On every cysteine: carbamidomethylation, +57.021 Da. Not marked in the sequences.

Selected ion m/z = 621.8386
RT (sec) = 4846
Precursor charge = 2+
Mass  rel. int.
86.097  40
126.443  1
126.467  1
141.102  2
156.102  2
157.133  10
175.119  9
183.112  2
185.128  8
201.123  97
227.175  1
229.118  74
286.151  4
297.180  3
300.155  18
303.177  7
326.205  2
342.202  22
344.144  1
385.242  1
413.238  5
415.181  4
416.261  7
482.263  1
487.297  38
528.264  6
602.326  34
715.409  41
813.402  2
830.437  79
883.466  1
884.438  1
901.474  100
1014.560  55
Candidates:
- DILADLDALQR [99%]
PTMs: none; Theoretical neutral mass: 1241.6616 Da; Organism: Sordaria macrospora; Precursor neutral mass: 1241.663 Da
Peaks accounted for: Imm-L/I 86.097, internal LA-CO 157.133, y1 175.119, internal LA 185.128, a2 201.123, internal IL 227.175, b2 229.118, y2-NH3 286.151, internal LAD 300.155, y2 303.177, b3 342.202, internal DLD 344.144, a4 385.242, b4 413.238, internal ADLD 415.181, y3 416.261, y4 487.297, b5 528.264, y5 602.326, y6 715.409, y7-NH3 813.402, y7 830.437, y8-H2O 883.466, y8-NH3 884.438, y8 901.474, y9 1014.560

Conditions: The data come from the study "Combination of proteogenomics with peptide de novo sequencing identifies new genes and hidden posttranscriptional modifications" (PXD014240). The biological material was derived from Sordaria macrospora. The protease here was trypsin.